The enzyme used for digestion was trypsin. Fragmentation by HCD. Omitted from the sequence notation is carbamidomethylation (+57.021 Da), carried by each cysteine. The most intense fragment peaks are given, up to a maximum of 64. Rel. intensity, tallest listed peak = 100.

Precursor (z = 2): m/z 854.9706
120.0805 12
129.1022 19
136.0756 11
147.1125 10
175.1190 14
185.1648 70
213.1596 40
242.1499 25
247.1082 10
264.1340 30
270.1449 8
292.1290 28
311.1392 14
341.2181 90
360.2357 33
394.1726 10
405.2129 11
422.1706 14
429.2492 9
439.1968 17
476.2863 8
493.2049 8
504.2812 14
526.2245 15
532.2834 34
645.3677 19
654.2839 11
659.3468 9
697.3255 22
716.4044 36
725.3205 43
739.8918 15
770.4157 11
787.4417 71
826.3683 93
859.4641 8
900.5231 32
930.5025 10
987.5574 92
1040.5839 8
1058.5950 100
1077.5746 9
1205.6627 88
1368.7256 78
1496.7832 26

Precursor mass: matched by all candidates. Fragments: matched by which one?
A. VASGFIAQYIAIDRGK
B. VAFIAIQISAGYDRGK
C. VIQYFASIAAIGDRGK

C, which is VIQYFASIAAIGDRGK.

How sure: 0.99
Peak annotations:
147.1125 → y1
360.2357 → y3
532.2834 → y5
645.3677 → y6
716.4044 → y7
787.4417 → y8
900.5231 → y9
987.5574 → y10
1058.5950 → y11
1205.6627 → y12
1368.7256 → y13
1496.7832 → y14
213.1596 → b2
341.2181 → b3
504.2812 → b4
129.1022 → y1-H2O
770.4157 → y8-NH3
1040.5839 → y11-H2O
739.8918 → y14-H2O++
185.1648 → a2
476.2863 → a4
242.1499 → int(IQ)
264.1340 → int(QY-CO)
292.1290 → int(QY)
311.1392 → int(YF)
405.2129 → int(IQY)
439.1968 → int(QYF)
120.0805 → imm(F)
136.0756 → imm(Y)